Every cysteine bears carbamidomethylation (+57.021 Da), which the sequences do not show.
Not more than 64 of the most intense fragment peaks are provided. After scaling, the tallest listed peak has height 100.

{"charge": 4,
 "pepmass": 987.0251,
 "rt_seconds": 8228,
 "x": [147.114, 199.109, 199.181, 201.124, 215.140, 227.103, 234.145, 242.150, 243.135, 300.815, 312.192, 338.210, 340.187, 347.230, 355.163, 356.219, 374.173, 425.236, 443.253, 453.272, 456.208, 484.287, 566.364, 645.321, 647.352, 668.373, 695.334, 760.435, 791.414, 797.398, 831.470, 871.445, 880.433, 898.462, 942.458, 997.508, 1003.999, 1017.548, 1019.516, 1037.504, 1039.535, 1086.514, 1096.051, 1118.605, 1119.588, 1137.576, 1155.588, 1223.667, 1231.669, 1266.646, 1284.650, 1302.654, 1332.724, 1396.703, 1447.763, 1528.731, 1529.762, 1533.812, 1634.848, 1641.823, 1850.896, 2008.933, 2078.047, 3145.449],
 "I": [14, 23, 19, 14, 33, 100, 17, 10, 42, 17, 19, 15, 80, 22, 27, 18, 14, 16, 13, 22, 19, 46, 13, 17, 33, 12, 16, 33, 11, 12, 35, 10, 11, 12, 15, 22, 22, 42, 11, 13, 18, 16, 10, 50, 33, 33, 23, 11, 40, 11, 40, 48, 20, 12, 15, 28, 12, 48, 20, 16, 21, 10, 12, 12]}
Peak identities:
227.103  internal-PE
340.187  internal-PEL
1118.605  y9+
1302.654  b12+
1533.812  y13+
484.287  y4+
1017.548  y8+
243.135  b2+
1231.669  y10+
1284.650  b12-H2O+
831.470  y7+
647.352  y5+
760.435  y6+
1137.576  b11-H2O+
215.140  a2+
1528.731  b14+
355.163  internal-PQE
1155.588  b11+
199.109  internal-PE-CO
347.230  y3+
997.508  b9+
1003.999  y18++
453.272  internal-PELI
1850.896  y16+
1634.848  y14+
1332.724  y11+
456.208  internal-PQET
1039.535  y19++
356.219  b3+
234.145  y2+
425.236  b4-H2O+
1641.823  b15+
338.210  b3-H2O+
374.173  internal-FPE
201.124  internal-LS
147.114  y1+
443.253  b4+
1037.504  b10-NH3+
898.462  b8+
797.398  b7+
668.373  b6+
2078.047  y19+
880.433  b8-H2O+
242.150  internal-LAG
Putative peptide: ELLSPQETVGTFPELILAGVDTTSNTLTWALYHLSK
Probability: 0.90
Precursor error: +6.4 ppm
Matched intensity: 81%
Cleavages seen: 27 of 35
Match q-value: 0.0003
Measured neutral mass: 3944.071 Da
Stretches of unproven order: E1-L2, P5-Q6, G10-T11, P13-E14, G19-V20, D21-T22, S24-N25

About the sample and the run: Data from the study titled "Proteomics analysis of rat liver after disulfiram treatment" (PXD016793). The sample was taken from Rattus norvegicus. Conditions of this sample: strain: Sprague-Dawley; material: liver; treatment: none (standard diet alone); dose: 0 mg/kg body weight; medium: standard diet; time: 12 weeks. The digest was prepared with trypsin. Mass spectrometer: Q Exactive. Fragmentation method: HCD.